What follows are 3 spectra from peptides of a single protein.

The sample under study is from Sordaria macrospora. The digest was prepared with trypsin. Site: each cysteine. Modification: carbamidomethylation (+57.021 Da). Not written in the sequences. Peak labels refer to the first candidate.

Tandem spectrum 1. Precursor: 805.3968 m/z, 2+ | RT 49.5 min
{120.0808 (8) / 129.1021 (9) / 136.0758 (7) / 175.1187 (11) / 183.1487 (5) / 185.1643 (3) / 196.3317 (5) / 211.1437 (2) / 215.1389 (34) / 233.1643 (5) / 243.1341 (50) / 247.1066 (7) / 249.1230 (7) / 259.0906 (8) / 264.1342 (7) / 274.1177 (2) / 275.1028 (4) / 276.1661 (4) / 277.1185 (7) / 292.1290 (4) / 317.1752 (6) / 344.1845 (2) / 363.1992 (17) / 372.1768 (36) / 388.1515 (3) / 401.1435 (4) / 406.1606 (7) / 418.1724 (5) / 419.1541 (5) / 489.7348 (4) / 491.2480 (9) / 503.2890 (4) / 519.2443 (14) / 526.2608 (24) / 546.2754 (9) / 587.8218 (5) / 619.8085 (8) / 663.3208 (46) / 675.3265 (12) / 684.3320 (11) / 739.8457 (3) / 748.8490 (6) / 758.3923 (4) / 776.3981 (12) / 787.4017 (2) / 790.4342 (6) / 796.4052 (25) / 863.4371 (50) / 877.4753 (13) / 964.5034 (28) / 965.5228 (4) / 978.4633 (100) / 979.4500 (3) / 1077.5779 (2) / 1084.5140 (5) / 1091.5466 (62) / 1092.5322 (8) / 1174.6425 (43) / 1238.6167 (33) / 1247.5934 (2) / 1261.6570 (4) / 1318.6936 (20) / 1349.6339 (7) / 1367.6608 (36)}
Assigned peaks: 175.1187 = y1 +R, 276.1661 = y2 +T, 363.1992 = y3 +S, 526.2608 = y4 +Y, 663.3208 = y5 +H, 776.3981 = y6 +I, 863.4371 = y7 +S, 978.4633 = y8 +D, 489.7348 = y8²⁺, 1091.5466 = y9 +I, 546.2754 = y9²⁺, 1238.6167 = y10 +F, 619.8085 = y10²⁺, 1367.6608 = y11 +E, 684.3320 = y11²⁺, 748.8490 = y12²⁺ +E, 243.1341 = b2 +LE, 372.1768 = b3 +E, 519.2443 = b4 +F, 1247.5934 = b10, 758.3923 = y6-H2O, 1349.6339 = y11-H2O, 675.3265 = y11-H2O²⁺, 739.8457 = y12-H2O²⁺, 215.1389 = a2, 344.1845 = a3, 491.2480 = a4, 249.1230 = int EF-CO, 259.0906 = int EE, 277.1185 = int EF, 388.1515 = int EEF-H2O, 406.1606 = int EEF, 120.0808 = F immonium, 136.0758 = Y immonium
Interpretation: LEEFIDSIHYSTR, probability 0.99
Apparently also in the isolation window: QYGSPLSSSSLSQLR/2 at m/z 805.41, with 292.1290 = b2, 503.2890 = y4, 877.4753 = y8, 964.5034 = y9, 1174.6425 = y11, 1318.6936 = y13

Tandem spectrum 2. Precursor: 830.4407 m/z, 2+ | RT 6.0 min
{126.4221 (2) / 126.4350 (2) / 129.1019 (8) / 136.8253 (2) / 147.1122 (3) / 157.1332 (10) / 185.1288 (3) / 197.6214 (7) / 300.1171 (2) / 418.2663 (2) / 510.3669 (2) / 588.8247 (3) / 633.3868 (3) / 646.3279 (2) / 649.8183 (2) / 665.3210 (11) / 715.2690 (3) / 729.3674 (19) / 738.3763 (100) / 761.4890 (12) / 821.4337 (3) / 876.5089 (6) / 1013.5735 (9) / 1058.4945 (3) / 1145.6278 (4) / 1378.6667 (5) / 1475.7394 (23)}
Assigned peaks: 147.1122 = y1 +K, 418.2663 = y4 +GTL, 633.3868 = y6 +SK, 761.4890 = y7 +K, 876.5089 = y8 +D, 1013.5735 = y9 +H, 588.8247 = y10²⁺ +Y, 646.3279 = y11²⁺ +D, 1475.7394 = y13 +PS, 738.3763 = y13²⁺, 185.1288 = b2 +AI, 129.1019 = y1-H2O, 729.3674 = y13-H2O²⁺, 157.1332 = a2, 821.4337 = precursor-H2O²⁺, 300.1171 = int PSD, 715.2690 = int PSDYHD
Interpretation: AIPSDYHDKSKGTLK, probability 0.99

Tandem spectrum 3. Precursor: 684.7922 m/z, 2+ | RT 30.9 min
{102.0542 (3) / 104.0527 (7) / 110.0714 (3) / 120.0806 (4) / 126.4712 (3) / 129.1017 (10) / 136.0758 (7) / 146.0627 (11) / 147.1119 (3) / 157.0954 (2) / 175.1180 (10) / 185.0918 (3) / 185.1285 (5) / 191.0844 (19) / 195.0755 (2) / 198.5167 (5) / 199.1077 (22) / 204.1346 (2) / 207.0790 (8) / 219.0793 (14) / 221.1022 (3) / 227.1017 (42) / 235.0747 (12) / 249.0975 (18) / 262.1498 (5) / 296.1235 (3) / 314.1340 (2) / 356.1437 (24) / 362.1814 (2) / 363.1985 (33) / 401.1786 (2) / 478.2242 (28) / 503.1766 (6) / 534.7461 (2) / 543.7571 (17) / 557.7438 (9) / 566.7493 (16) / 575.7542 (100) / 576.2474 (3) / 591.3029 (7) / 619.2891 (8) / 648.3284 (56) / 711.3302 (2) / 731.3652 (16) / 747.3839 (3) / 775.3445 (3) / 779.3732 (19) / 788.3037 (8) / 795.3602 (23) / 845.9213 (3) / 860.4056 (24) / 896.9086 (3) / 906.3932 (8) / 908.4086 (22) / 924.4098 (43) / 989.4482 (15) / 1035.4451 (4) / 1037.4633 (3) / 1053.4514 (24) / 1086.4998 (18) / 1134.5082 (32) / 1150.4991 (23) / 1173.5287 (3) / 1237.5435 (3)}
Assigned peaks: 175.1180 = y1 +R, 262.1498 = y2 +S, 363.1985 = y3 +T, 478.2242 = y4 +D, 591.3029 = y5 +I, 648.3284 = y6 +G, 795.3602 = y7 +M[Oxidation], 924.4098 = y8 +E, 1053.4514 = y9 +E, 1150.4991 = y10 +P, 575.7542 = y10²⁺, 1237.5435 = y11 +S, 219.0793 = b2 +MS, 731.3652 = y7-CH4SO, 860.4056 = y8-CH4SO, 906.3932 = y8-H2O, 989.4482 = y9-CH4SO, 1035.4451 = y9-H2O, 1086.4998 = y10-CH4SO, 543.7571 = y10-CH4SO²⁺, 566.7493 = y10-H2O²⁺, 1173.5287 = y11-CH4SO, 191.0844 = a2, 157.0954 = int SP-CO, 185.0918 = int SP, 199.1077 = int PE-CO, 227.1017 = int PE, 296.1235 = int SPE-H2O, 314.1340 = int SPE, 356.1437 = int PEE, 503.1766 = int PEEM[Oxidation], 102.0542 = E immonium, 104.0527 = M immonium
Interpretation: MSPEEM[Oxidation]GIDTSR, probability 0.99

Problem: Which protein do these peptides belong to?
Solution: Cyclin-dependent kinases regulatory subunit (SMACR_04976, A0A8S8ZFT5).

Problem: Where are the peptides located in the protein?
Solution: MSPEEMGIDTSR (1-12), LEEFIDSIHYSTR (28-40), AIPSDYHDKSKGTLK (60-74).

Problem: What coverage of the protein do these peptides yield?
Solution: 34% of the protein: 40 of 118 residues.